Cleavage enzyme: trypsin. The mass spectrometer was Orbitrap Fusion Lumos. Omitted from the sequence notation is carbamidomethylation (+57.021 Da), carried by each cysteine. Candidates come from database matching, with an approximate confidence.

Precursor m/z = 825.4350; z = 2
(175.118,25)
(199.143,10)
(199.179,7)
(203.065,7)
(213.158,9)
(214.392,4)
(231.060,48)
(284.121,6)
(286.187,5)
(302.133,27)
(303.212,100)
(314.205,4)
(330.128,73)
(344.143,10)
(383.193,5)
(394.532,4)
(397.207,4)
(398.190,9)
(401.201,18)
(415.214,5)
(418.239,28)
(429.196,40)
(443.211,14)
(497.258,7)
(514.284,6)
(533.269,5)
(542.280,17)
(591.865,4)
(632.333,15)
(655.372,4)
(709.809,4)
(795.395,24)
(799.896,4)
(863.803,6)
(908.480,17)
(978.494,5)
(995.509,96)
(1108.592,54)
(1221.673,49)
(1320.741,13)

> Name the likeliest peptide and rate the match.
N(deam)DVVLISLYVDDKR
Confidence in the match: fairly high

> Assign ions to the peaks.
175.118: y1, 199.143: int VV, 203.065: a2, 213.158: int VL, 231.060: b2, 286.187: y2-NH3, 302.133: a3, 303.212: y2, 314.205: int LIS, 330.128: b3, 401.201: a4, 418.239: y3, 429.196: b4, 514.284: a5, 533.269: y4, 542.280: b5, 632.333: y5, 795.395: y6, 908.480: y7, 995.509: y8, 1108.592: y9, 1221.673: y10, 1320.741: y11